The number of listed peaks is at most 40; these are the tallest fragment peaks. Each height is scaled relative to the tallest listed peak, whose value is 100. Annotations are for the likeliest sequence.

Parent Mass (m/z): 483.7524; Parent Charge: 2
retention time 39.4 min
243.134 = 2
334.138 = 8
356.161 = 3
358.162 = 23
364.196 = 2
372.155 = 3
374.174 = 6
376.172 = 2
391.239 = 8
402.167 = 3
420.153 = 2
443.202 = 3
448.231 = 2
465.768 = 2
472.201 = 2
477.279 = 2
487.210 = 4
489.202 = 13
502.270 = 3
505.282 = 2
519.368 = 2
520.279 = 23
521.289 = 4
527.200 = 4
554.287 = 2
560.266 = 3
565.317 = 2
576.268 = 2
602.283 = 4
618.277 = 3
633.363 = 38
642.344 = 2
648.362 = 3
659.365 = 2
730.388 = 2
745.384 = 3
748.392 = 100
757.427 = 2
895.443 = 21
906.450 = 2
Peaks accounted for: IE internal 243.134, b3 334.138, IEM-H2O internal 356.161, DIE internal 358.162, IEM internal 374.174, y3 391.239, y7^2 448.231, DIEM internal 489.202, y4-H2O 502.270, y4 520.279, b5 576.268, y5 633.363, y6-H2O 730.388, y6 748.392, y7 895.443
Assignment: AFDIEMIK 0.99
Modified residues: none | Elemental formula: C44H71N9O13S | Calculated monoisotopic mass: 965.4892 Da | Error: +1.1 ppm | Share of listed intensity explained: 80% | Bonds covered: 5 of 7 | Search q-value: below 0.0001 | Observed mass: 965.490 Da | Residues whose order the peaks leave open: M6-K8

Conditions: The sample is from Flavobacterium johnsoniae. enzyme=trypsin. Data were collected on timsTOF Pro.